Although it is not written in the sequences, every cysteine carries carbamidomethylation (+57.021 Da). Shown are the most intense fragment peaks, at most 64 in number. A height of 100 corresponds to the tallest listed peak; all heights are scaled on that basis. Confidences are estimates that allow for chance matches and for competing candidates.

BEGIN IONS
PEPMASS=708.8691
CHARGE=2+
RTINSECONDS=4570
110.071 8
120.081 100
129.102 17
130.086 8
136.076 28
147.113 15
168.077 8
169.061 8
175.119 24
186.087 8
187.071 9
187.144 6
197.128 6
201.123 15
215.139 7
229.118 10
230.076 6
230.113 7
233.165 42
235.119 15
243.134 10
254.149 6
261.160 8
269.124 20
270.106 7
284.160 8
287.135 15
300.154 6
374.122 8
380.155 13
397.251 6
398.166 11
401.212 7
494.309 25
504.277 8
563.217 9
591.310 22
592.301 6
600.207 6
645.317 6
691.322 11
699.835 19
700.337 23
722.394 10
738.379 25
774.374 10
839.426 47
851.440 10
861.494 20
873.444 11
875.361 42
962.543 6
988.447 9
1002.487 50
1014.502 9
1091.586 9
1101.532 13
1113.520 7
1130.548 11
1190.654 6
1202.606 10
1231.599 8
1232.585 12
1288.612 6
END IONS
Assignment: ITSLEVEN[Deamidated]QNLR [about even, 40%]; ITSLEVENQ[Deamidated]NLR [less likely, 35%]; ITSLEVENQN[Deamidated]LR [less likely, 15%]
Species: Mus musculus
Marked peaks for the first candidate: 175.119 y1; 187.144 a2; 197.128 b2-H2O; 215.139 b2; 284.160 b3-H2O; 774.374 y6; 873.444 y7; 1002.487 y8; 1202.606 y10

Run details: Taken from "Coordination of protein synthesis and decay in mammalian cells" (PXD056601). The sample under study is from Mus musculus. Protease for the digest: trypsin. MS instrument: Orbitrap Exploris 480 | fragmentation: HCD.